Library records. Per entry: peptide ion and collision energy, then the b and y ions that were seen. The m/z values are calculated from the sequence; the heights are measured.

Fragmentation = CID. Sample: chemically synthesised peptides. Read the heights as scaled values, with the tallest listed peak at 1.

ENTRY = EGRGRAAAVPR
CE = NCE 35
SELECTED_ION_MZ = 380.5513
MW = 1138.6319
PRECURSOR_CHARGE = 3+
	Peak: 172.090, Intensity: 0.015 <b3^2+>
	Peak: 175.119, Intensity: 0.133 <y1>
	Peak: 186.124, Intensity: 0.026 <y3^2+>
	Peak: 187.071, Intensity: 0.046 <b2>
	Peak: 221.642, Intensity: 0.018 <y4^2+>
	Peak: 257.161, Intensity: 0.011 <y5^2+>
	Peak: 272.172, Intensity: 0.472 <y2>
	Peak: 278.651, Intensity: 0.257 <b5^2+>
	Peak: 292.679, Intensity: 0.032 <y6^2+>
	Peak: 314.170, Intensity: 0.107 <b6^2+>
	Peak: 343.172, Intensity: 0.040 <b3>
	Peak: 349.688, Intensity: 0.042 <b7^2+>
	Peak: 371.240, Intensity: 1.000 <y3>
	Peak: 385.207, Intensity: 0.099 <b8^2+>
	Peak: 399.241, Intensity: 0.367 <y8^2+>
	Peak: 400.194, Intensity: 0.156 <b4>
	Peak: 434.741, Intensity: 0.541 <b9^2+>
	Peak: 442.277, Intensity: 0.543 <y4>
	Peak: 477.291, Intensity: 0.045 <y9^2+>
	Peak: 483.267, Intensity: 0.108 <b10^2+>
	Peak: 513.314, Intensity: 0.205 <y5>
	Peak: 584.352, Intensity: 0.177 <y6>
	Peak: 868.475, Intensity: 0.005 <b9>

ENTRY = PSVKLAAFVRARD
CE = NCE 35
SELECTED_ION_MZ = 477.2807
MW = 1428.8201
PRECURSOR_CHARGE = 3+
	Peak: 181.095, Intensity: 0.003 <y3^2+>
	Peak: 185.092, Intensity: 0.085 <b2>
	Peak: 259.146, Intensity: 0.002 <y4^2+>
	Peak: 263.173, Intensity: 0.007 <b5^2+>
	Peak: 284.160, Intensity: 0.073 <b3>
	Peak: 290.146, Intensity: 0.004 <y2>
	Peak: 308.680, Intensity: 0.012 <y5^2+>
	Peak: 334.211, Intensity: 0.006 <b7^2+>
	Peak: 361.183, Intensity: 0.031 <y3>
	Peak: 382.214, Intensity: 0.022 <y6^2+>
	Peak: 407.745, Intensity: 0.026 <b8^2+>
	Peak: 412.255, Intensity: 0.076 <b4>
	Peak: 417.733, Intensity: 0.065 <y7^2+>
	Peak: 453.251, Intensity: 0.274 <y8^2+>
	Peak: 457.279, Intensity: 0.018 <b9^2+>
	Peak: 509.793, Intensity: 0.652 <y9^2+>
	Peak: 517.284, Intensity: 0.039 <y4>
	Peak: 525.340, Intensity: 0.028 <b5>
	Peak: 535.329, Intensity: 0.025 <b10^2+>
	Peak: 570.848, Intensity: 0.018 <b11^2+>
	Peak: 573.841, Intensity: 0.588 <y10^2+>
	Peak: 596.377, Intensity: 0.015 <b6>
	Peak: 616.353, Intensity: 0.025 <y5>
	Peak: 623.375, Intensity: 1.000 <y11^2+>
	Peak: 648.899, Intensity: 0.067 <b12^2+>
	Peak: 666.891, Intensity: 0.466 <y12^2+>
	Peak: 667.414, Intensity: 0.517 <b7>
	Peak: 763.421, Intensity: 0.002 <y6>
	Peak: 814.482, Intensity: 0.009 <b8>
	Peak: 834.458, Intensity: 0.004 <y7>
	Peak: 905.495, Intensity: 0.004 <y8>
	Peak: 913.551, Intensity: 0.001 <b9>
	Peak: 1018.579, Intensity: 0.001 <y9>

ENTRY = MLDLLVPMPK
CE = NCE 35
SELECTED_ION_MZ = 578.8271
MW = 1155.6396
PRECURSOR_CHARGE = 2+
	Peak: 244.166, Intensity: 0.194 <y2>
	Peak: 245.132, Intensity: 0.211 <b2>
	Peak: 286.167, Intensity: 0.002 <y5^2+>
	Peak: 360.159, Intensity: 0.364 <b3>
	Peak: 375.206, Intensity: 0.051 <y3>
	Peak: 399.251, Intensity: 0.004 <y7^2+>
	Peak: 456.765, Intensity: 0.021 <y8^2+>
	Peak: 472.259, Intensity: 1.000 <y4>
	Peak: 473.243, Intensity: 0.601 <b4>
	Peak: 513.307, Intensity: 0.024 <y9^2+>
	Peak: 571.327, Intensity: 0.943 <y5>
	Peak: 586.327, Intensity: 0.285 <b5>
	Peak: 684.411, Intensity: 0.698 <y6>
	Peak: 685.395, Intensity: 0.960 <b6>
	Peak: 782.448, Intensity: 0.036 <b7>
	Peak: 797.495, Intensity: 0.194 <y7>
	Peak: 912.522, Intensity: 0.782 <y8>
	Peak: 913.489, Intensity: 0.618 <b8>
	Peak: 1010.541, Intensity: 0.021 <b9>
	Peak: 1025.606, Intensity: 0.069 <y9>

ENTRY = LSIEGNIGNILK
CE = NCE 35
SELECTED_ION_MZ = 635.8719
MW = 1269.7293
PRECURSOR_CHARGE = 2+
	Peak: 201.123, Intensity: 0.050 <b2>
	Peak: 260.197, Intensity: 0.112 <y2>
	Peak: 314.207, Intensity: 0.025 <b3>
	Peak: 329.218, Intensity: 0.004 <y6^2+>
	Peak: 373.281, Intensity: 0.070 <y3>
	Peak: 386.240, Intensity: 0.005 <y7^2+>
	Peak: 443.250, Intensity: 0.191 <b4>
	Peak: 479.272, Intensity: 0.026 <y9^2+>
	Peak: 487.324, Intensity: 0.139 <y4>
	Peak: 500.271, Intensity: 0.021 <b5>
	Peak: 535.814, Intensity: 0.871 <y10^2+>
	Peak: 544.345, Intensity: 0.608 <y5>
	Peak: 579.330, Intensity: 0.121 <y11^2+>
	Peak: 614.314, Intensity: 0.047 <b6>
	Peak: 657.429, Intensity: 0.173 <y6>
	Peak: 727.398, Intensity: 0.107 <b7>
	Peak: 771.472, Intensity: 0.158 <y7>
	Peak: 784.420, Intensity: 0.023 <b8>
	Peak: 828.494, Intensity: 1.000 <y8>
	Peak: 898.463, Intensity: 0.029 <b9>
	Peak: 957.536, Intensity: 0.661 <y9>
	Peak: 1011.547, Intensity: 0.119 <b10>
	Peak: 1070.620, Intensity: 0.178 <y10>
	Peak: 1124.631, Intensity: 0.112 <b11>
	Peak: 1157.652, Intensity: 0.054 <y11>

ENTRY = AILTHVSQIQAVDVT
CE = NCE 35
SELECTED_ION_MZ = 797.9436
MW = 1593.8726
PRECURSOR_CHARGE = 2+
	Peak: 298.213, Intensity: 0.004 <b3>
	Peak: 334.161, Intensity: 0.039 <y3>
	Peak: 399.260, Intensity: 0.005 <b4>
	Peak: 425.743, Intensity: 0.001 <b8^2+>
	Peak: 433.229, Intensity: 0.026 <y4>
	Peak: 482.285, Intensity: 0.011 <b9^2+>
	Peak: 504.266, Intensity: 0.050 <y5>
	Peak: 536.319, Intensity: 0.009 <b5>
	Peak: 546.314, Intensity: 0.078 <b10^2+>
	Peak: 581.833, Intensity: 0.305 <b11^2+>
	Peak: 631.367, Intensity: 0.488 <b12^2+>
	Peak: 632.325, Intensity: 0.256 <y6>
	Peak: 635.388, Intensity: 0.039 <b6>
	Peak: 649.341, Intensity: 0.008 <y12^2+>
	Peak: 688.880, Intensity: 0.789 <b13^2+>
	Peak: 705.883, Intensity: 0.034 <y13^2+>
	Peak: 722.420, Intensity: 0.036 <b7>
	Peak: 738.414, Intensity: 1.000 <b14^2+>
	Peak: 745.409, Intensity: 0.071 <y7>
	Peak: 762.425, Intensity: 0.005 <y14^2+>
	Peak: 850.478, Intensity: 0.141 <b8>
	Peak: 873.468, Intensity: 0.016 <y8>
	Peak: 960.500, Intensity: 0.011 <y9>
	Peak: 963.562, Intensity: 0.454 <b9>
	Peak: 1059.568, Intensity: 0.005 <y10>
	Peak: 1091.621, Intensity: 0.239 <b10>
	Peak: 1162.658, Intensity: 0.131 <b11>
	Peak: 1196.627, Intensity: 0.004 <y11>
	Peak: 1261.726, Intensity: 0.321 <b12>
	Peak: 1297.675, Intensity: 0.007 <y12>
	Peak: 1376.753, Intensity: 0.049 <b13>
	Peak: 1410.759, Intensity: 0.002 <y13>
	Peak: 1475.822, Intensity: 0.001 <b14>

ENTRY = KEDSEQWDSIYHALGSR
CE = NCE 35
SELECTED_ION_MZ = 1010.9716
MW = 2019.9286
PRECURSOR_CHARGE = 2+
	Peak: 319.172, Intensity: 0.083 <y3>
	Peak: 373.172, Intensity: 0.088 <b3>
	Peak: 432.257, Intensity: 0.121 <y4>
	Peak: 460.204, Intensity: 0.028 <b4>
	Peak: 502.270, Intensity: 0.016 <y9^2+>
	Peak: 503.294, Intensity: 0.257 <y5>
	Peak: 553.225, Intensity: 0.030 <b9^2+>
	Peak: 589.246, Intensity: 0.105 <b5>
	Peak: 640.353, Intensity: 0.464 <y6>
	Peak: 652.823, Intensity: 0.021 <y11^2+>
	Peak: 691.299, Intensity: 0.021 <b11^2+>
	Peak: 717.305, Intensity: 0.150 <b6>
	Peak: 759.828, Intensity: 0.038 <b12^2+>
	Peak: 781.373, Intensity: 0.030 <y13^2+>
	Peak: 795.347, Intensity: 0.027 <b13^2+>
	Peak: 803.416, Intensity: 0.814 <y7>
	Peak: 824.889, Intensity: 0.285 <y14^2+>
	Peak: 851.889, Intensity: 0.040 <b14^2+>
	Peak: 880.400, Intensity: 0.122 <b15^2+>
	Peak: 882.403, Intensity: 0.353 <y15^2+>
	Peak: 903.384, Intensity: 0.258 <b7>
	Peak: 916.500, Intensity: 0.237 <y8>
	Peak: 923.916, Intensity: 0.060 <b16^2+>
	Peak: 946.924, Intensity: 0.532 <y16^2+>
	Peak: 1003.532, Intensity: 1.000 <y9>
	Peak: 1018.411, Intensity: 0.243 <b8>
	Peak: 1105.443, Intensity: 0.061 <b9>
	Peak: 1118.559, Intensity: 0.673 <y10>
	Peak: 1218.527, Intensity: 0.321 <b10>
	Peak: 1304.638, Intensity: 0.581 <y11>
	Peak: 1381.591, Intensity: 0.211 <b11>
	Peak: 1432.697, Intensity: 0.362 <y12>
	Peak: 1518.650, Intensity: 0.229 <b12>
	Peak: 1561.739, Intensity: 0.064 <y13>
	Peak: 1589.687, Intensity: 0.192 <b13>
	Peak: 1648.771, Intensity: 0.279 <y14>
	Peak: 1702.771, Intensity: 0.221 <b14>
	Peak: 1759.792, Intensity: 0.042 <b15>
	Peak: 1763.798, Intensity: 0.051 <y15>
	Peak: 1846.824, Intensity: 0.057 <b16>
	Peak: 1892.841, Intensity: 0.011 <y16>

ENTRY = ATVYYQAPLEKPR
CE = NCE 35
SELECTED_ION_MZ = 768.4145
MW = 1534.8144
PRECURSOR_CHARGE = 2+
	Peak: 272.160, Intensity: 0.093 <b3>
	Peak: 272.172, Intensity: 0.093 <y2>
	Peak: 370.227, Intensity: 0.005 <y6^2+>
	Peak: 400.267, Intensity: 0.163 <y3>
	Peak: 405.745, Intensity: 0.007 <y7^2+>
	Peak: 435.224, Intensity: 0.062 <b4>
	Peak: 469.775, Intensity: 0.017 <y8^2+>
	Peak: 529.309, Intensity: 0.053 <y4>
	Peak: 551.306, Intensity: 0.134 <y9^2+>
	Peak: 598.287, Intensity: 0.048 <b5>
	Peak: 632.832, Intensity: 0.426 <b11^2+>
	Peak: 632.838, Intensity: 0.426 <y10^2+>
	Peak: 642.393, Intensity: 0.024 <y5>
	Peak: 681.359, Intensity: 0.008 <b12^2+>
	Peak: 682.372, Intensity: 0.258 <y11^2+>
	Peak: 726.346, Intensity: 0.049 <b6>
	Peak: 732.896, Intensity: 0.074 <y12^2+>
	Peak: 739.446, Intensity: 1.000 <y6>
	Peak: 797.383, Intensity: 0.080 <b7>
	Peak: 810.483, Intensity: 0.688 <y7>
	Peak: 894.436, Intensity: 0.005 <b8>
	Peak: 938.542, Intensity: 0.484 <y8>
	Peak: 1007.520, Intensity: 0.010 <b9>
	Peak: 1101.605, Intensity: 0.385 <y9>
	Peak: 1136.562, Intensity: 0.046 <b10>
	Peak: 1264.657, Intensity: 0.150 <b11>
	Peak: 1264.668, Intensity: 0.150 <y10>
	Peak: 1361.710, Intensity: 0.011 <b12>
	Peak: 1363.737, Intensity: 0.012 <y11>

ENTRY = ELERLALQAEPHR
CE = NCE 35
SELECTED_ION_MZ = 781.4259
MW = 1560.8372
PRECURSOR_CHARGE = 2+
	Peak: 243.134, Intensity: 0.044 <b2>
	Peak: 312.178, Intensity: 0.027 <y2>
	Peak: 369.188, Intensity: 0.019 <y6^2+>
	Peak: 372.177, Intensity: 0.006 <b3>
	Peak: 409.231, Intensity: 0.864 <y3>
	Peak: 413.245, Intensity: 0.006 <b7^2+>
	Peak: 477.274, Intensity: 0.037 <b8^2+>
	Peak: 528.278, Intensity: 0.105 <b4>
	Peak: 538.273, Intensity: 0.095 <y4>
	Peak: 577.314, Intensity: 0.022 <b10^2+>
	Peak: 595.841, Intensity: 0.580 <y10^2+>
	Peak: 609.310, Intensity: 0.576 <y5>
	Peak: 625.841, Intensity: 0.038 <b11^2+>
	Peak: 641.362, Intensity: 0.028 <b5>
	Peak: 660.363, Intensity: 0.005 <y11^2+>
	Peak: 694.370, Intensity: 0.121 <b12^2+>
	Peak: 712.399, Intensity: 0.060 <b6>
	Peak: 716.905, Intensity: 0.827 <y12^2+>
	Peak: 737.369, Intensity: 0.449 <y6>
	Peak: 825.483, Intensity: 0.061 <b7>
	Peak: 850.453, Intensity: 0.161 <y7>
	Peak: 921.490, Intensity: 0.208 <y8>
	Peak: 953.541, Intensity: 0.070 <b8>
	Peak: 1024.579, Intensity: 0.162 <b9>
	Peak: 1034.574, Intensity: 0.253 <y9>
	Peak: 1153.621, Intensity: 1.000 <b10>
	Peak: 1190.675, Intensity: 0.007 <y10>
	Peak: 1250.674, Intensity: 0.025 <b11>
	Peak: 1387.733, Intensity: 0.390 <b12>

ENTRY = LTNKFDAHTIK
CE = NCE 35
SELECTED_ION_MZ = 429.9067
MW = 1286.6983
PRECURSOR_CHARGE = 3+
	Peak: 147.113, Intensity: 0.053 <y1>
	Peak: 181.126, Intensity: 0.008 <y3^2+>
	Peak: 215.139, Intensity: 0.123 <b2>
	Peak: 229.142, Intensity: 0.003 <b4^2+>
	Peak: 249.655, Intensity: 0.111 <y4^2+>
	Peak: 260.197, Intensity: 0.020 <y2>
	Peak: 285.174, Intensity: 1.000 <y5^2+>
	Peak: 302.676, Intensity: 0.011 <b5^2+>
	Peak: 329.182, Intensity: 0.010 <b3>
	Peak: 360.190, Intensity: 0.015 <b6^2+>
	Peak: 361.245, Intensity: 0.166 <y3>
	Peak: 395.708, Intensity: 0.097 <b7^2+>
	Peak: 416.222, Intensity: 0.086 <y7^2+>
	Peak: 457.277, Intensity: 0.010 <b4>
	Peak: 464.238, Intensity: 0.030 <b8^2+>
	Peak: 480.269, Intensity: 0.085 <y8^2+>
	Peak: 498.303, Intensity: 0.069 <y4>
	Peak: 514.762, Intensity: 0.100 <b9^2+>
	Peak: 537.291, Intensity: 0.862 <y9^2+>
	Peak: 569.341, Intensity: 0.062 <y5>
	Peak: 571.304, Intensity: 0.165 <b10^2+>
	Peak: 587.814, Intensity: 0.969 <y10^2+>
	Peak: 604.345, Intensity: 0.067 <b5>
	Peak: 684.367, Intensity: 0.062 <y6>
	Peak: 719.372, Intensity: 0.502 <b6>
	Peak: 790.409, Intensity: 0.014 <b7>
	Peak: 831.436, Intensity: 0.063 <y7>
	Peak: 927.468, Intensity: 0.012 <b8>
	Peak: 1028.516, Intensity: 0.006 <b9>

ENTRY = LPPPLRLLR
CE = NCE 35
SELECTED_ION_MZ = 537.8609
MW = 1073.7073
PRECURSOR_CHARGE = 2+
	Peak: 175.119, Intensity: 0.107 <y1>
	Peak: 211.144, Intensity: 0.082 <b2>
	Peak: 279.198, Intensity: 0.004 <y4^2+>
	Peak: 288.203, Intensity: 0.016 <y2>
	Peak: 308.197, Intensity: 0.011 <b3>
	Peak: 335.740, Intensity: 0.005 <y5^2+>
	Peak: 384.266, Intensity: 0.024 <y6^2+>
	Peak: 394.263, Intensity: 0.005 <b7^2+>
	Peak: 401.287, Intensity: 0.034 <y3>
	Peak: 405.250, Intensity: 0.010 <b4>
	Peak: 432.793, Intensity: 0.479 <y7^2+>
	Peak: 450.805, Intensity: 0.052 <b8^2+>
	Peak: 481.319, Intensity: 1.000 <y8^2+>
	Peak: 557.388, Intensity: 0.008 <y4>
	Peak: 670.472, Intensity: 0.008 <y5>
	Peak: 674.435, Intensity: 0.018 <b6>
	Peak: 767.525, Intensity: 0.165 <y6>
	Peak: 787.519, Intensity: 0.040 <b7>
	Peak: 864.578, Intensity: 0.440 <y7>
	Peak: 900.603, Intensity: 0.268 <b8>
	Peak: 961.631, Intensity: 0.011 <y8>

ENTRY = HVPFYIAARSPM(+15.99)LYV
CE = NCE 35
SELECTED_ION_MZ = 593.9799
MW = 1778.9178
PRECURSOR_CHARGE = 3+
	Peak: 237.135, Intensity: 0.011 <b2>
	Peak: 241.132, Intensity: 0.001 <b4^2+>
	Peak: 281.150, Intensity: 0.084 <y2>
	Peak: 322.663, Intensity: 0.001 <b5^2+>
	Peak: 334.187, Intensity: 0.006 <b3>
	Peak: 379.205, Intensity: 0.050 <b6^2+>
	Peak: 394.234, Intensity: 0.021 <y3>
	Peak: 414.724, Intensity: 0.091 <b7^2+>
	Peak: 441.231, Intensity: 0.006 <y7^2+>
	Peak: 450.242, Intensity: 0.039 <b8^2+>
	Peak: 481.256, Intensity: 0.030 <b4>
	Peak: 512.268, Intensity: 0.026 <y9^2+>
	Peak: 528.293, Intensity: 0.170 <b9^2+>
	Peak: 541.269, Intensity: 0.033 <y4>
	Peak: 571.809, Intensity: 0.173 <b10^2+>
	Peak: 620.335, Intensity: 0.008 <b11^2+>
	Peak: 638.322, Intensity: 0.035 <y5>
	Peak: 644.319, Intensity: 0.041 <b5>
	Peak: 650.342, Intensity: 0.013 <y11^2+>
	Peak: 693.853, Intensity: 0.308 <b12^2+>
	Peak: 725.354, Intensity: 0.076 <y6>
	Peak: 750.395, Intensity: 1.000 <b13^2+>
	Peak: 757.403, Intensity: 0.031 <b6>
	Peak: 772.403, Intensity: 0.011 <y13^2+>
	Peak: 828.440, Intensity: 0.012 <b7>
	Peak: 831.927, Intensity: 0.524 <b14^2+>
	Peak: 881.455, Intensity: 0.016 <y7>
	Peak: 899.477, Intensity: 0.011 <b8>
	Peak: 952.492, Intensity: 0.020 <y8>
	Peak: 1023.529, Intensity: 0.011 <y9>
	Peak: 1055.578, Intensity: 0.006 <b9>
	Peak: 1136.613, Intensity: 0.001 <y10>
	Peak: 1142.611, Intensity: 0.001 <b10>

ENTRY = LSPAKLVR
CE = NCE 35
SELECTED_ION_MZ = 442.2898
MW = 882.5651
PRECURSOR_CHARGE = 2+
	Peak: 175.119, Intensity: 0.010 <y1>
	Peak: 201.123, Intensity: 0.034 <b2>
	Peak: 249.158, Intensity: 0.001 <b5^2+>
	Peak: 258.187, Intensity: 0.003 <y4^2+>
	Peak: 274.187, Intensity: 0.008 <y2>
	Peak: 293.705, Intensity: 0.003 <y5^2+>
	Peak: 298.176, Intensity: 0.003 <b3>
	Peak: 305.700, Intensity: 0.001 <b6^2+>
	Peak: 342.232, Intensity: 1.000 <y6^2+>
	Peak: 355.234, Intensity: 0.001 <b7^2+>
	Peak: 369.213, Intensity: 0.004 <b4>
	Peak: 385.748, Intensity: 0.104 <y7^2+>
	Peak: 387.271, Intensity: 0.028 <y3>
	Peak: 497.308, Intensity: 0.003 <b5>
	Peak: 515.366, Intensity: 0.037 <y4>
	Peak: 586.404, Intensity: 0.020 <y5>
	Peak: 610.392, Intensity: 0.003 <b6>
	Peak: 683.456, Intensity: 0.146 <y6>
	Peak: 709.461, Intensity: 0.009 <b7>
	Peak: 770.488, Intensity: 0.003 <y7>

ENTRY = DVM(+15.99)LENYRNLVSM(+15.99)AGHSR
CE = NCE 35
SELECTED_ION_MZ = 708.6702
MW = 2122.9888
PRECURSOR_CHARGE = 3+
	Peak: 200.109, Intensity: 0.004 <y3^2+>
	Peak: 215.103, Intensity: 0.013 <b2>
	Peak: 228.619, Intensity: 0.005 <y4^2+>
	Peak: 262.151, Intensity: 0.053 <y2>
	Peak: 264.138, Intensity: 0.010 <y5^2+>
	Peak: 362.138, Intensity: 0.175 <b3>
	Peak: 381.172, Intensity: 0.087 <y7^2+>
	Peak: 399.210, Intensity: 0.064 <y3>
	Peak: 430.706, Intensity: 0.069 <y8^2+>
	Peak: 456.231, Intensity: 0.178 <y4>
	Peak: 475.222, Intensity: 0.041 <b4>
	Peak: 487.248, Intensity: 0.077 <y9^2+>
	Peak: 519.240, Intensity: 0.061 <b8^2+>
	Peak: 527.268, Intensity: 0.204 <y5>
	Peak: 544.269, Intensity: 0.049 <y10^2+>
	Peak: 576.261, Intensity: 0.112 <b9^2+>
	Peak: 604.265, Intensity: 0.122 <b5>
	Peak: 622.320, Intensity: 0.104 <y11^2+>
	Peak: 632.803, Intensity: 0.374 <b10^2+>
	Peak: 674.304, Intensity: 0.188 <y6>
	Peak: 682.337, Intensity: 0.280 <b11^2+>
	Peak: 703.852, Intensity: 0.023 <y12^2+>
	Peak: 761.336, Intensity: 1.000 <y7>
	Peak: 825.394, Intensity: 0.631 <y14^2+>
	Peak: 834.890, Intensity: 0.041 <b14^2+>
	Peak: 860.404, Intensity: 0.288 <y8>
	Peak: 863.400, Intensity: 0.066 <b15^2+>
	Peak: 881.936, Intensity: 0.815 <y15^2+>
	Peak: 931.930, Intensity: 0.088 <b16^2+>
	Peak: 955.454, Intensity: 0.615 <y16^2+>
	Peak: 973.488, Intensity: 0.026 <y9>
	Peak: 1004.988, Intensity: 0.028 <y17^2+>
	Peak: 1037.472, Intensity: 0.028 <b8>
	Peak: 1087.531, Intensity: 0.042 <y10>
	Peak: 1151.515, Intensity: 0.092 <b9>
	Peak: 1264.599, Intensity: 0.085 <b10>
	Peak: 1363.667, Intensity: 0.058 <b11>
	Peak: 1450.699, Intensity: 0.007 <b12>

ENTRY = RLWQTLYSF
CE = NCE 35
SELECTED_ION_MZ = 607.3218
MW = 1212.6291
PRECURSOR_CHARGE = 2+
	Peak: 253.118, Intensity: 0.562 <y2>
	Peak: 270.192, Intensity: 0.095 <b2>
	Peak: 292.669, Intensity: 0.010 <b4^2+>
	Peak: 343.193, Intensity: 0.034 <b5^2+>
	Peak: 399.735, Intensity: 0.046 <b6^2+>
	Peak: 416.182, Intensity: 0.296 <y3>
	Peak: 456.272, Intensity: 0.067 <b3>
	Peak: 481.266, Intensity: 0.300 <b7^2+>
	Peak: 524.782, Intensity: 0.939 <b8^2+>
	Peak: 529.266, Intensity: 0.267 <y4>
	Peak: 584.330, Intensity: 0.745 <b4>
	Peak: 630.313, Intensity: 0.097 <y5>
	Peak: 685.378, Intensity: 0.129 <b5>
	Peak: 758.372, Intensity: 0.072 <y6>
	Peak: 798.462, Intensity: 0.600 <b6>
	Peak: 944.451, Intensity: 0.017 <y7>
	Peak: 961.525, Intensity: 1.000 <b7>
	Peak: 1048.557, Intensity: 0.288 <b8>
	Peak: 1057.535, Intensity: 0.014 <y8>